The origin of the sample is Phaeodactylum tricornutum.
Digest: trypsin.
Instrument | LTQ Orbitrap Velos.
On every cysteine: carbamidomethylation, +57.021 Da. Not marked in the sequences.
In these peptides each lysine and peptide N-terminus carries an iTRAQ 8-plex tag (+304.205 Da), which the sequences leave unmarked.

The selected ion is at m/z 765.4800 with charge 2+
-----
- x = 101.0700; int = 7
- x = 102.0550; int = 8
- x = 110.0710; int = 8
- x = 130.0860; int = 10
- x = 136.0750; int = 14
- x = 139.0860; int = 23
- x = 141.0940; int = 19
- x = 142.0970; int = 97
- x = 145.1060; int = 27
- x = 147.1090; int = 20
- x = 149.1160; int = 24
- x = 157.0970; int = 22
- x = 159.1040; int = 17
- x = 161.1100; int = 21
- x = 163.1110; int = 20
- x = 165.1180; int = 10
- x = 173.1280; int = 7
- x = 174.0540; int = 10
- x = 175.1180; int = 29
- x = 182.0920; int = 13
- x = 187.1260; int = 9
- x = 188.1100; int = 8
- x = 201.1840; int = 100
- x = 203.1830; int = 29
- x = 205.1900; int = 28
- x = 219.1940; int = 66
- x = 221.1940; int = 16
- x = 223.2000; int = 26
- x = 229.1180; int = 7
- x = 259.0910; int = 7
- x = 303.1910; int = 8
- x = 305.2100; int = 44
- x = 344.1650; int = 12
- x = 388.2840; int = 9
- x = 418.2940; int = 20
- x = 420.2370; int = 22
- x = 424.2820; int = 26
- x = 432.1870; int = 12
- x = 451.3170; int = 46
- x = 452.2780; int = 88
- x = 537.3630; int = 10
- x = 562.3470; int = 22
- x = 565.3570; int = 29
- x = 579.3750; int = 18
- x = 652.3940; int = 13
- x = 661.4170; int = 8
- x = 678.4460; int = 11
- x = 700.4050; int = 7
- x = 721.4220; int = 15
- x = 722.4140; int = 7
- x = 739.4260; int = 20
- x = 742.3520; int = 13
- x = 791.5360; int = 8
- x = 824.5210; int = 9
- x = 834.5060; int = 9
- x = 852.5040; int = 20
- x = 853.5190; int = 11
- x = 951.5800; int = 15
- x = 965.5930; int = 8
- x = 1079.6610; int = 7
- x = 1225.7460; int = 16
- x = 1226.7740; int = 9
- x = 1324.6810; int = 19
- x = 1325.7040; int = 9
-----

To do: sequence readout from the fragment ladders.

The precursor, m/z 765.4800 with charge state 2+, has neutral mass 1528.945 Da.

y series, reading in from the C-terminus, initial value water plus a proton (19.018):
y1 451.3170: +432.2992 = K(+304.21)
y2 579.3750: +128.0580 = Q
y3 678.4460: +99.0710 = V
y4 791.5360: +113.0900 = L/I
y6 965.5930: +174.0570 = a gap consistent with S + S
Last y ion to MH+: 564.36 = a gap (could be F + L/I, after taking off the terminal +304.21, in either order)

Reading the b ions from the N-terminus, with a proton (1.007) as the start:
b1 452.2780: +451.2707 = F with the terminal +304.21
b2 565.3570: +113.0790 = L/I
b3 652.3940: +87.0370 = S
b4 739.4260: +87.0320 = S
b5 852.5040: +113.0780 = L/I
b6 951.5800: +99.0760 = V
From the last b ion to the whole peptide (MH+, less water): 560.36 = a gap (could be K(+304.21) + Q, in either order)

Peptide match FLSSLVQK; calc. mass 1528.944 Da. The masses do not tell L from I, so that choice is not read from the ladders.

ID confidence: 99%
Assignments: [(101.07, "Q immonium"), (305.21, "tag ion"), (424.28, "a1+"), (451.32, "y1+"), (452.28, "b1+"), (537.36, "a2+"), (562.35, "y2-NH3+"), (565.36, "b2+"), (579.38, "y2+"), (652.39, "b3+"), (661.42, "y3-NH3+"), (678.45, "y3+"), (721.42, "b4-H2O+"), (739.43, "b4+"), (791.54, "y4+"), (824.52, "a5+"), (834.51, "b5-H2O+"), (852.50, "b5+"), (951.58, "b6+"), (965.59, "y6+")]